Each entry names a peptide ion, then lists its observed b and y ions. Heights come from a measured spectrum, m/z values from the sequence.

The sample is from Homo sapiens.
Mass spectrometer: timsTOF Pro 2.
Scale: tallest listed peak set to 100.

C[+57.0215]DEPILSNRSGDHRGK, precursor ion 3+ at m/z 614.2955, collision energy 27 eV
276.065	58	b2
405.107	92	b3
497.294	77	y4
557.279	100	y10 2+
612.321	40	y5
613.821	71	y11 2+
615.244	68	b5
615.283	78	b11 2+
670.363	62	y12 2+
718.889	56	y13 2+
728.328	62	b6
783.411	43	y14 2+
815.360	34	b7

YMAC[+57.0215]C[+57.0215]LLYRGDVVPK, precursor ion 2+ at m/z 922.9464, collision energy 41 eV
244.166	100	y2
343.234	85	y3
442.302	77	y4
799.294	25	b6
912.378	67	b7
933.515	42	y8
1046.599	59	y9
1288.563	15	b10
1319.714	56	y11
1403.590	61	b11
1502.659	50	b12
1601.727	62	b13

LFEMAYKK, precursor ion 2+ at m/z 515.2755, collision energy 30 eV
275.208	43	y2
390.202	32	b3
438.271	25	y3
509.308	35	y4
592.280	23	b5
640.349	27	y5
755.343	18	b6
769.391	100	y6
883.438	33	b7
916.460	65	y7

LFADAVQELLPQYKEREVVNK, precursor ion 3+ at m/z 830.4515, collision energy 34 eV
261.156	7	y2
261.160	61	b2
332.197	81	b3
360.224	76	y3
447.224	47	b4
501.291	80	y8 2+
518.261	99	b5
617.329	74	b6
695.378	52	y11 2+
745.388	64	b7
751.920	74	y12 2+
808.462	33	y13 2+
872.983	75	y14 2+
873.459	52	b15 2+
873.479	48	y7
874.430	56	b8
937.013	85	y15 2+
986.547	56	y16 2+
987.515	72	b9
1022.065	70	y17 2+
1079.579	15	y18 2+
1100.599	100	b10
1115.097	81	y19 2+
1115.099	74	b19 2+
1188.632	54	y20 2+
1389.749	45	y11

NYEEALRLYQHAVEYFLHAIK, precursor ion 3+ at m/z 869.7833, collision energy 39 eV
278.114	67	b2
407.156	30	b3
468.293	56	y4
495.256	69	b8 2+
536.199	39	b4
664.362	59	y11 2+
709.347	43	b11 2+
728.445	21	y6
744.865	100	b12 2+
794.399	29	b13 2+
858.921	19	b14 2+
866.464	47	y14 2+
891.509	25	y7
989.505	19	b8
1001.057	34	y16 2+
1013.987	20	b16 2+
1020.551	54	y8
1036.576	39	y17 2+
1070.529	52	b17 2+
1101.097	32	y18 2+
1119.620	29	y9
1139.058	38	b18 2+
1152.568	19	b9
1165.618	32	y19 2+
1174.577	22	b19 2+
1190.657	23	y10
1231.119	17	b20 2+
1247.150	46	y20 2+
1280.627	30	b10
1455.774	17	y12

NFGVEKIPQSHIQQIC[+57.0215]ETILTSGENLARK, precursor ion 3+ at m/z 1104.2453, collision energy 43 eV
601.378	74	y5
675.346	24	b6
787.442	52	y7
788.430	66	b7
975.522	38	y9
1004.999	59	b17 2+
1106.081	76	y19 2+
1262.153	100	y22 2+
1302.738	41	y12
1355.679	70	b24 2+

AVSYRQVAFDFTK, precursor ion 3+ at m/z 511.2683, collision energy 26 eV
395.229	25	y3
478.248	37	y8 2+
637.830	79	y10 2+
657.324	26	y5
681.346	100	y11 2+
705.368	97	b6
728.361	49	y6
730.880	66	y12 2+
955.488	27	y8